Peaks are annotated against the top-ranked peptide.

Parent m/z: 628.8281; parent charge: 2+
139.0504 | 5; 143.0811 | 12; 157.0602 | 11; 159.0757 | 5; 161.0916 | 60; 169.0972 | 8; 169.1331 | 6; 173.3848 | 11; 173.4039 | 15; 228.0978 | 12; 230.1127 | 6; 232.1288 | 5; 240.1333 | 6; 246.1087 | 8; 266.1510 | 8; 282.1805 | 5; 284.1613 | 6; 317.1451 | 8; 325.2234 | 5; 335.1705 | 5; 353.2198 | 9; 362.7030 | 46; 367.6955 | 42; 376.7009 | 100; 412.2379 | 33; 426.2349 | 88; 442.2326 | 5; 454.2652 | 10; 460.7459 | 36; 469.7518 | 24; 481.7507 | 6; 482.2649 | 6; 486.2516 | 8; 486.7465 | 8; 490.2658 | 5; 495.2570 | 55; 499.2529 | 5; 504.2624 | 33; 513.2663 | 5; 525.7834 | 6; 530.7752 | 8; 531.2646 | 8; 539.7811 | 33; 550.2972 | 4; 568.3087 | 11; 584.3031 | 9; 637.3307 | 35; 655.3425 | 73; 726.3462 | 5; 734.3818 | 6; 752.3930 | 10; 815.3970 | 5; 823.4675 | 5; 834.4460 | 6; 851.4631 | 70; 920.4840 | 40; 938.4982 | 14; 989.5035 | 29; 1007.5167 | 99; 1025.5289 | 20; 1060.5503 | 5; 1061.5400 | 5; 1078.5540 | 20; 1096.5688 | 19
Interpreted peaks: 143.0811 y2-18 | 159.0757 SA internal | 161.0916 y2 | 169.0972 b2 | 228.0978 SSA-18 internal | 230.1127 SAA internal | 232.1288 y3 | 240.1333 b3 | 246.1087 SSA internal | 266.1510 SPV-18 internal | 282.1805 PAL internal | 284.1613 SPV internal | 317.1451 SSAA internal | 325.2234 a4 | 353.2198 b4 | 442.2326 PVSSA internal | 454.2652 b5 | 513.2663 PVSSAA internal | 550.2972 b6-18 | 568.3087 b6 | 584.3031 y7-18 | 637.3307 b7-18 | 655.3425 b7 | 734.3818 b8-18 | 752.3930 b8 | 823.4675 a9 | 834.4460 b9-17 | 851.4631 b9 | 920.4840 b10-18 | 938.4982 b10 | 1007.5167 b11-18 | 1025.5289 b11 | 1078.5540 b12-18 | 1096.5688 b12
Assignment: APALTNSPVSSAAA
P(correct): 0.95
Next best: PAALTNSPVSSAAA [0.05]
Two adjacent residues could be the other way round.
Precursor mass error: +0.6 ppm
Matched intensity: 49%
Backbone bonds with an ion: 11 of 13
Source protein: NADH-quinone oxidoreductase subunit M (nuoM, A0A0D8FWL1)
Residues: 490-503
Specificity: one end was not made by the enzyme
Order not fixed by the main ion series: A1-P2

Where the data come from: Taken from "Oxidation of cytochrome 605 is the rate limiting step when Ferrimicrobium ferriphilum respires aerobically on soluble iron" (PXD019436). The origin of the sample is Ferrimicrobium acidiphilum DSM 19497. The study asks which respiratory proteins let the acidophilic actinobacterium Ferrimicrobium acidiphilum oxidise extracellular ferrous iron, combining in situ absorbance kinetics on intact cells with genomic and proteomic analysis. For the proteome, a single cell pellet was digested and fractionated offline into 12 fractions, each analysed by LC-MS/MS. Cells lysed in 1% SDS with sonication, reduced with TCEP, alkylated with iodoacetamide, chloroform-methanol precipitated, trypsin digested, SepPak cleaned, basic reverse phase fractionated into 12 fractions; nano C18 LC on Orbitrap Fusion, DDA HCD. Sample conditions: run type: fraction series; strain: DSM 19497; material: cells; fraction: basic reverse phase fraction 06. Protease used: trypsin. Fragmentation was carried out by HCD, with Orbitrap Fusion as the instrument.